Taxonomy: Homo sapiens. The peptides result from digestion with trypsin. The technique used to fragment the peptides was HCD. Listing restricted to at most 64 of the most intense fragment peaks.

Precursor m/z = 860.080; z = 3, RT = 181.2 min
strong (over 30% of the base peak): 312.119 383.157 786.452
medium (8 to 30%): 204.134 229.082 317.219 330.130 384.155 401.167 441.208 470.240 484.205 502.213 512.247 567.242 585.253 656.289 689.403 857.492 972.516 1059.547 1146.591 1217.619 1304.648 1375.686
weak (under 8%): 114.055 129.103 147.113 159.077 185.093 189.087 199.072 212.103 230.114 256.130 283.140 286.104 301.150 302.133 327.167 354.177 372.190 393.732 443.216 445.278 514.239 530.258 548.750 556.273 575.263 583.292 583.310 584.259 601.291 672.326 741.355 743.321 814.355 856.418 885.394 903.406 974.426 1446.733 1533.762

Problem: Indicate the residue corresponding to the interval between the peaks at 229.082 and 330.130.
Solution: The residue matching the gap of 101.048 is threonine (T), residue mass 101.048.

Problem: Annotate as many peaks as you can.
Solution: 147.113 is y_1, 204.134 is y_2, 317.219 is y_3, 445.278 is y_4, 689.403 is y_6, 786.452 is y_7, 393.732 is y_7^2, 857.492 is y_8, 972.516 is y_9, 1059.547 is y_10, 1217.619 is y_12, 1304.648 is y_13, 1375.686 is y_14, 1446.733 is y_15, 1533.762 is y_16, 114.055 is b_1, 229.082 is b_2, 330.130 is b_3, 401.167 is b_4, 502.213 is b_5, 903.406 is b_10, 129.103 is y_1-H2O, 312.119 is b_3-H2O, 383.157 is b_4-H2O, 484.205 is b_5-H2O, 585.253 is b_6-H2O, 656.289 is b_7-H2O, 743.321 is b_8-H2O, 814.355 is b_9-H2O, 885.394 is b_10-H2O, 302.133 is a_3, 159.077 is int AS, 212.103 is int ASA-H2O, 230.114 is int ASA, 301.150 is int ASAA, 470.240 is int PPFQ

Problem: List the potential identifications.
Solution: [+42.0106]-ADTATTASAAAASAASASSDAPPFQLGK, probability 99%

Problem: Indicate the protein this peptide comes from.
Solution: Sideroflexin-5 (SFXN5, Q8TD22), residues 2 to 29.

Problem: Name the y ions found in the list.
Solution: y1, y2, y3, y4, y6, y7, y8, y9, y10, y12, y13, y14, y15 and y16.